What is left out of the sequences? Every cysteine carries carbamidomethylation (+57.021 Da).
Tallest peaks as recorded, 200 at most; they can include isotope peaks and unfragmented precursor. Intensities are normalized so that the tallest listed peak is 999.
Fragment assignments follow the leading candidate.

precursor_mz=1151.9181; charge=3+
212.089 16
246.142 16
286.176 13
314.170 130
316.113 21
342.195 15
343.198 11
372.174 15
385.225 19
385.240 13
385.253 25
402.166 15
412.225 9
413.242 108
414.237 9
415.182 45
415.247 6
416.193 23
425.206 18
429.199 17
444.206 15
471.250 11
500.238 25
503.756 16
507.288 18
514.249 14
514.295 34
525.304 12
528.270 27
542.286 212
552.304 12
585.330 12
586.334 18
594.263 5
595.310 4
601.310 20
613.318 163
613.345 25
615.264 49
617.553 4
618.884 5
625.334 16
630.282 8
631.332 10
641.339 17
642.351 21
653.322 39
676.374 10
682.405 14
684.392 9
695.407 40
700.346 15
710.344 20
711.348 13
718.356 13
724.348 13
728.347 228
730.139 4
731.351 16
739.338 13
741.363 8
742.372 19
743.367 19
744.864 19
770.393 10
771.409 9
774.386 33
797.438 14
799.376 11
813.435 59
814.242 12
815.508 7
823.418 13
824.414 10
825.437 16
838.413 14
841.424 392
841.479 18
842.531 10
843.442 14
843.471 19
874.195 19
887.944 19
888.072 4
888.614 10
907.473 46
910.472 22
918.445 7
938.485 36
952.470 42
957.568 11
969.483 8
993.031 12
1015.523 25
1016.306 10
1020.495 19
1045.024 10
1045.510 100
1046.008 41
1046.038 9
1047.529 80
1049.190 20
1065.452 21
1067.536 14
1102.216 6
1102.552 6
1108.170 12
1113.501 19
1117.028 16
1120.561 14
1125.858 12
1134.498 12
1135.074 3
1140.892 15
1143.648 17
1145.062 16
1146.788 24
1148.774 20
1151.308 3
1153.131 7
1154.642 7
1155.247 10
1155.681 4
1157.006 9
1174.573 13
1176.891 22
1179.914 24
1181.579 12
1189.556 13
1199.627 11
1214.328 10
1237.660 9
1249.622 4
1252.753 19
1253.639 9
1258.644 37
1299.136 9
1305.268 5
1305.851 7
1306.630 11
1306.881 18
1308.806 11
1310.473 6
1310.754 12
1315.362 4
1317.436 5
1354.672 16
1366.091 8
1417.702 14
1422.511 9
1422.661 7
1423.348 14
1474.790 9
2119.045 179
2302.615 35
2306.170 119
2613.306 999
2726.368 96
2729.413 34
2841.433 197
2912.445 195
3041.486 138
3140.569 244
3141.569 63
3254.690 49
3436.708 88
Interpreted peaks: a3 286.176 | b3 314.170 | internal EAD 316.113 | b4 413.242 | internal VEAD 415.182 | internal EADI 429.199 | internal PNVTI 525.304 | b5 542.286 | b6-H2O 595.310 | b6 613.318 | y12(2+) 653.322 | y6 695.407 | b7-H2O 710.344 | b7-H2O M+1 711.348 | b7 728.347 | a8 813.435 | b8-H2O 823.418 | y15(2+) 838.413 | b8 841.424 | y16(2+) 887.944 | y8 907.473 | b9 938.485 | y17(2+) 952.470 | y19(2+) 1045.024 | y29(3+) 1047.529 | y23-H2O(2+) 1249.622 | y23(2+) 1258.644 | y25-H2O(2+) 1354.672 | y24 2613.306 | y25 2726.368 | y26 2841.433 | y27 2912.445 | y28 3041.486 | y29 3140.569 | y29 M+1 3141.569
Sequence: AEIVEADIPNVTIGQEVEIQPEGDPDKTYVGK 0.90
Chemical formula: C151H241N37O55 | Monoisotopic mass: 3452.7199 Da | Error: +3.6 ppm | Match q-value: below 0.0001 | Protein match: Multidrug resistance efflux pump (CCNA_02174, A0A0H3CA08) | Location: 229-260 | Neutral mass: 3452.732 Da | Stretches of unproven order: A1-I3, N10-I13, G14-Q15, E18-Q20, P21-D24, P25-D26, K27-K32

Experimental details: Organism of origin: Caulobacter vibrioides NA1000. Experimental condition: strain: NA1000; material: whole cells. Digestion protease: trypsin. Instrument for these spectra: timsTOF Pro.